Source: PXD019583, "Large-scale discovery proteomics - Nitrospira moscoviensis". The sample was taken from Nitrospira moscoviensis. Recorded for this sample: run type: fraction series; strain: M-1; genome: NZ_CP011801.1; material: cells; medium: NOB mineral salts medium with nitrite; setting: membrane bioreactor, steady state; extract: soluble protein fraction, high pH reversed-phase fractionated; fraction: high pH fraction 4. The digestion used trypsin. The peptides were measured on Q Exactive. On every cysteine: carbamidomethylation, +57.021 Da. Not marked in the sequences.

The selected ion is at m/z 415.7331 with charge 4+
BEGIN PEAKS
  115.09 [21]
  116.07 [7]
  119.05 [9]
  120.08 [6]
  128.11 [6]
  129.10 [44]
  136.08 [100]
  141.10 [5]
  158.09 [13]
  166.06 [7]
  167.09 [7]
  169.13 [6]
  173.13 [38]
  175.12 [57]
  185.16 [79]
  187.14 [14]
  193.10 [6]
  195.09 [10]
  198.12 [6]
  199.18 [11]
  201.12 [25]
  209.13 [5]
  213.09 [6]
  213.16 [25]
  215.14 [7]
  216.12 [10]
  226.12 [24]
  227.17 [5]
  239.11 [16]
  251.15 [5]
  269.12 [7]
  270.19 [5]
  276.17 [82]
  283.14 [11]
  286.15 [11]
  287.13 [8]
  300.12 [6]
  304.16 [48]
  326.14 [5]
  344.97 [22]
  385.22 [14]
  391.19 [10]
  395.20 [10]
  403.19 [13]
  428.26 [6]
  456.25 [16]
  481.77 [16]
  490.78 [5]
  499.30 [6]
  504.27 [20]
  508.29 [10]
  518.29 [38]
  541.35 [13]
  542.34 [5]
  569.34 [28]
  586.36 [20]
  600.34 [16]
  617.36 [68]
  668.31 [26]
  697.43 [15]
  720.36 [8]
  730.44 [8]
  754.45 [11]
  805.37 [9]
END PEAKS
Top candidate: LRDALKPQGYTLER
Match confidence: 99%
Mods: none
Precursor error: -4.3 ppm
Matched intensity: 41%
Bond coverage: 9 of 13
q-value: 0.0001
Protein match: Response regulatory domain-containing protein (NITMOv2_0945, A0A0K2G929)
Location: 32-45
Taxon: Nitrospira moscoviensis
Order taken from the database: L1-R2, P7-Y10
Assigned peaks: {"136.08": "immonium Y", "276.17": "b5-H2O^2", "175.12": "y1", "304.16": "y2", "518.29": "y4", "569.34": "b5", "456.25": "b4", "481.77": "b9-NH3^2", "697.43": "b6", "385.22": "b3", "158.09": "y1-NH3", "286.15": "y2-H2O", "283.14": "int(PQG)", "287.13": "y2-NH3", "720.36": "y6-H2O", "428.26": "a4", "209.13": "y3^2", "270.19": "b2"}
Probably mixed in: TVTHSPDLHCLGYR, charge 4, m/z 414.70; its peaks: b2 201.12, y3 395.20, y4 508.29, y5 668.31, y6 805.37